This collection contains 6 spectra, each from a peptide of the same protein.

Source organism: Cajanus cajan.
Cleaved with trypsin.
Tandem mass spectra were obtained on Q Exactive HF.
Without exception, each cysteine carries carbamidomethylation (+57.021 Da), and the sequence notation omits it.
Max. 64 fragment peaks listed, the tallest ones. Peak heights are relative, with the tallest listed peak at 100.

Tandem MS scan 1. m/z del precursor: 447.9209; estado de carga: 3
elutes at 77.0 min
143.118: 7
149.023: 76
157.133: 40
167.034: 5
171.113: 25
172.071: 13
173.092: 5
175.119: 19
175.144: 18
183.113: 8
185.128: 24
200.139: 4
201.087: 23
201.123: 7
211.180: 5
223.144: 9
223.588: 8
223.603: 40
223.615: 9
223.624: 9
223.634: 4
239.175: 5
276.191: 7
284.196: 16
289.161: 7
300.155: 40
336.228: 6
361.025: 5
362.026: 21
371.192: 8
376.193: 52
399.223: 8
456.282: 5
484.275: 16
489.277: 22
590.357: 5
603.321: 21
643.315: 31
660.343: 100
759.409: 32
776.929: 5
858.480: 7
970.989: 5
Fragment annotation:
y(1) +R: 175.119
y(2) +N: 289.161
y(3) +S: 376.193
y(4) +L: 489.277
y(5) +N: 603.321
y(6) +G: 660.343
y(7) +V: 759.409
y(8) +V: 858.480
b(2) +AL: 185.128
b(3) +V: 284.196
b(5) +AE: 484.275
y(6)-NH3: 643.315
a(2): 157.133
a(5): 456.282
internal VA-CO: 143.118
internal VA: 171.113
internal GN: 172.071
internal AE-CO: 173.092
internal LS-H2O: 183.113
internal AE: 201.087
internal LS: 201.123
internal VAE: 300.155
internal VAEV: 399.223
Top hit: ALVAEVVGNLSNR - 99%

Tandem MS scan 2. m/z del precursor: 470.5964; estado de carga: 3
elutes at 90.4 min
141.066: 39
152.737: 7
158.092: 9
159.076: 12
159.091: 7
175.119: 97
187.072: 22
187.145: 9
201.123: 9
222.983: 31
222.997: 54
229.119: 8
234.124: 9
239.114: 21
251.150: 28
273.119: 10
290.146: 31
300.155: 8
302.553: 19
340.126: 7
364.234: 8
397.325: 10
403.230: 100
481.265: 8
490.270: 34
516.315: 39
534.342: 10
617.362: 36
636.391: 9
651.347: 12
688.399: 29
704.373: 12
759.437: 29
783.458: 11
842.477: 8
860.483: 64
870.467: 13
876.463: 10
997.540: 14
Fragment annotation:
y(1) +R: 175.119
y(2) +D: 290.146
y(3) +L: 403.230
y(4) +I: 516.315
y(5) +T: 617.362
y(6) +A: 688.399
y(7) +A: 759.437
y(8) +T: 860.483
y(9) +H: 997.540
b(2) +AD: 187.072
b(3) +L: 300.155
b(6) +IHT: 651.347
y(1)-NH3: 158.092
y(2)-NH3: 273.119
y(8)-H2O: 842.477
y(9)-H2O^2+: 490.270
b(7)-H2O: 704.373
b(9)-H2O: 876.463
a(2): 159.076
internal DL-CO: 201.123
internal DL: 229.119
internal HT: 239.114
internal IH: 251.150
internal LIH: 364.234
Top hit: ADLIHTAATILDR - 99%

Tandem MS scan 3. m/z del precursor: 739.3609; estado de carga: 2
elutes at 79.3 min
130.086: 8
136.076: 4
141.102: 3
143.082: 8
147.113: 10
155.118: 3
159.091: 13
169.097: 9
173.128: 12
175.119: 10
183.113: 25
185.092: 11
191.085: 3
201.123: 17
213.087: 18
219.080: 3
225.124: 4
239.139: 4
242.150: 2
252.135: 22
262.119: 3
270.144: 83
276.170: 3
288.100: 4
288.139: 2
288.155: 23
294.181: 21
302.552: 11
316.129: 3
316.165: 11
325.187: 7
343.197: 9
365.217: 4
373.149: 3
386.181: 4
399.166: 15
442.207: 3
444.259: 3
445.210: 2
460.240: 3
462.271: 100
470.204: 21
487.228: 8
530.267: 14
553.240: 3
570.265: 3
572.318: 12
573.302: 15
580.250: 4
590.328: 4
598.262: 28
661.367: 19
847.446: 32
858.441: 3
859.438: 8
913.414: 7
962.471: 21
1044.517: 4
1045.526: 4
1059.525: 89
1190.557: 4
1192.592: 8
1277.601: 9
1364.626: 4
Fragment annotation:
y(1) +K: 147.113
y(2) +F: 294.181
y(3) +A: 365.217
y(4) +P: 462.271
y(5) +Q: 590.328
y(6) +A: 661.367
y(7) +W: 847.446
y(8) +D: 962.471
y(9) +P: 1059.525
y(9)^2+: 530.267
y(10) +M: 1190.557
y(11) +S: 1277.601
y(12) +S: 1364.626
b(2) +IS: 201.123
b(3) +S: 288.155
y(1)-NH3: 130.086
y(2)-H2O: 276.170
y(4)-H2O: 444.259
y(5)-NH3: 573.302
b(2)-H2O: 183.113
b(3)-H2O: 270.144
a(2): 173.128
internal PA-CO: 141.102
internal PA: 169.097
internal PD-CO: 185.092
internal SM-CO: 191.085
internal PD: 213.087
internal SM: 219.080
internal PAF: 316.165
internal DWA: 373.149
internal WAQ: 386.181
internal PDW: 399.166
internal PDWA: 470.204
internal PDWAQ: 598.262
Imm-W: 159.091
Top hit: ISSMPDWAQPAFK - 99%

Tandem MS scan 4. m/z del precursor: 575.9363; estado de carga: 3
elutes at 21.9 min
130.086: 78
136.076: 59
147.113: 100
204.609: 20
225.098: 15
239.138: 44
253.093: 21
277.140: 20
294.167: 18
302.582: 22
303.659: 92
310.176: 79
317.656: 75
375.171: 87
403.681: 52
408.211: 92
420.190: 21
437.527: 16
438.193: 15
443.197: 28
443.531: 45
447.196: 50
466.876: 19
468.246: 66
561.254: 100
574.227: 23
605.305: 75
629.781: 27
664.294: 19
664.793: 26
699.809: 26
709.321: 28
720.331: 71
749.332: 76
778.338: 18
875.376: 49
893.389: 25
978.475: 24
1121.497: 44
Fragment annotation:
y(1) +K: 147.113
y(2) +Y: 310.176
y(4) +SA: 468.246
y(5) +H: 605.305
y(6) +D: 720.331
b(2) +HR: 294.167
b(3) +N: 408.211
b(3)^2+: 204.609
b(5)^2+ +PE: 317.656
b(6) +D: 749.332
b(6)^2+: 375.171
b(7)^2+ +G: 403.681
b(8) +S: 893.389
b(8)^2+: 447.196
b(10) +ID: 1121.497
b(10)^2+: 561.254
b(11)^2+ +H: 629.781
y(1)-NH3: 130.086
b(2)-NH3: 277.140
b(8)-H2O: 875.376
b(8)-H2O^2+: 438.193
b(12)-H2O^2+: 664.294
b(13)-H2O^2+: 699.809
internal HS: 225.098
internal DH: 253.093
Imm-Y: 136.076
b(12)-H2O^2+ iso1: 664.793
Top hit: HRNPEDGSIDHSAYK - 99%

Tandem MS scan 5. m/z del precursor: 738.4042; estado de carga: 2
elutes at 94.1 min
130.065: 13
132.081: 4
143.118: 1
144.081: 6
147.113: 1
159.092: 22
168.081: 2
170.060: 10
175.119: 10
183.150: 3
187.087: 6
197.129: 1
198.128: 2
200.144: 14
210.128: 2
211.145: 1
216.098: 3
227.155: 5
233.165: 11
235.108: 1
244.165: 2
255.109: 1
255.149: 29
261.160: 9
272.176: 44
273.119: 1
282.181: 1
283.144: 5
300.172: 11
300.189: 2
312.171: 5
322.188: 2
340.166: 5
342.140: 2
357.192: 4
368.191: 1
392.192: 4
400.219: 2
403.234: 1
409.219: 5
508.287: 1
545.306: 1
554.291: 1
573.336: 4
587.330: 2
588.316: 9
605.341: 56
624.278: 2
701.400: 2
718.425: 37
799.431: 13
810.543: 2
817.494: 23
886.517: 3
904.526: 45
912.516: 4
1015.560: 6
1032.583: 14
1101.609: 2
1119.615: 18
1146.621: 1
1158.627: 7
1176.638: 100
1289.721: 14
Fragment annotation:
y(1) +R: 175.119
y(2) +F: 322.188
y(3) +S: 409.219
y(4) +V: 508.287
y(5) +P: 605.341
y(6) +L: 718.425
y(7) +V: 817.494
y(8) +S: 904.526
y(9) +Q: 1032.583
y(10) +S: 1119.615
y(11) +G: 1176.638
y(12) +L: 1289.721
b(2) +WL: 300.172
b(3) +G: 357.192
y(3)-NH3: 392.192
y(5)-H2O: 587.330
y(5)-NH3: 588.316
y(6)-NH3: 701.400
y(8)-H2O: 886.517
y(9)-NH3: 1015.560
y(10)-H2O: 1101.609
y(11)-H2O: 1158.627
a(2): 272.176
internal LP-CO: 183.150
internal PV: 197.129
internal LP: 211.145
internal SQ: 216.098
internal SF: 235.108
internal GSQ-H2O: 255.109
internal GSQ: 273.119
Imm-W: 159.092
Top hit: WLGSQSVLPVSFR - 99%

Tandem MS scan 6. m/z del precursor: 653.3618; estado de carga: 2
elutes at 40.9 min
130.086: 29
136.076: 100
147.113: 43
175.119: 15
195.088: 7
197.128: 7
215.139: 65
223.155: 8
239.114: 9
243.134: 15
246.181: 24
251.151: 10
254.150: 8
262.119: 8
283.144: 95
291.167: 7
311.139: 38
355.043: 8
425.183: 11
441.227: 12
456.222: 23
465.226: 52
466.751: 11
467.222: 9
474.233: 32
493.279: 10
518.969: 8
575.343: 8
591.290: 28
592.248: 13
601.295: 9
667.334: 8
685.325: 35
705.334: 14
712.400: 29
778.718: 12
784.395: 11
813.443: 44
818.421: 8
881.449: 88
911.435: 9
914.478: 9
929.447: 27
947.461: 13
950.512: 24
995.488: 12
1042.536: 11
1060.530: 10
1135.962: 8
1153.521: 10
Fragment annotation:
y(1) +K: 147.113
y(2) +V: 246.181
y(5) +TDL: 575.343
y(6) +H: 712.400
y(7) +T: 813.443
y(8) +H: 950.512
b(2) +EI: 243.134
b(4) +LH: 493.279
b(8): 947.461
b(8)^2+: 474.233
b(9) +L: 1060.530
y(1)-NH3: 130.086
y(8)-H2O^2+: 466.751
b(8)-H2O: 929.447
b(8)-H2O^2+: 465.226
b(9)-H2O: 1042.536
a(2): 215.139
internal LH-CO: 223.155
internal HT: 239.114
internal LH: 251.151
internal HTDL: 467.222
Top hit: EILHTHTDLVK - 99%

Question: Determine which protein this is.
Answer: RNA helicase (KK1_014450, A0A151SW63).